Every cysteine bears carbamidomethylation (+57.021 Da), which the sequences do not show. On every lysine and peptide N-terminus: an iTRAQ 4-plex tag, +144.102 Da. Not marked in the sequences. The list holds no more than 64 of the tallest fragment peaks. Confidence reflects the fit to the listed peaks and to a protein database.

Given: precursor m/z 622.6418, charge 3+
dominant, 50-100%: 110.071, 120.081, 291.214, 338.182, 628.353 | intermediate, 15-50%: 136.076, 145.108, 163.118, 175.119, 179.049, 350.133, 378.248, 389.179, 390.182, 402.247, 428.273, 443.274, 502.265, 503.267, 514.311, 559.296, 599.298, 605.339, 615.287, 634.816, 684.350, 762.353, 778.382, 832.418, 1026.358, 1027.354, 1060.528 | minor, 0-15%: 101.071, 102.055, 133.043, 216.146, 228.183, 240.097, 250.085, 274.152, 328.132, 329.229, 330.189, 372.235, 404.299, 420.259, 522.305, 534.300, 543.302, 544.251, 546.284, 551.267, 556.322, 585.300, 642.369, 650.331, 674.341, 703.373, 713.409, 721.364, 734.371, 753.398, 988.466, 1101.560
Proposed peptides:
1) HMMAFIEQEANEK, very strong, 99%
Monoisotopic mass: 1864.9055 Da
Matched intensity: 32%
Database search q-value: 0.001
Precursor neutral mass: 1864.904 Da
Matched peaks:
* 291.214 = y(1)
* 120.081 = imm(F)
* 110.071 = imm(H)
* 145.108 = tag ion
* 615.287 = b(4)
* 762.353 = b(5)
* 605.339 = y(4)
* 402.247 = y(2)-H2O
* 102.055 = imm(E)
* 534.300 = y(3)
* 544.251 = b(3)
* 420.259 = y(2)
* 101.071 = imm(Q)
* 734.371 = y(5)

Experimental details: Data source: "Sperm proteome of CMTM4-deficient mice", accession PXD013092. Sample from Mus musculus. Recorded for this sample: material: sperm; itraq mix: Cmtm4 knockout and wild type. The proteins had been digested by trypsin. What were the spectra measured on? Q Exactive.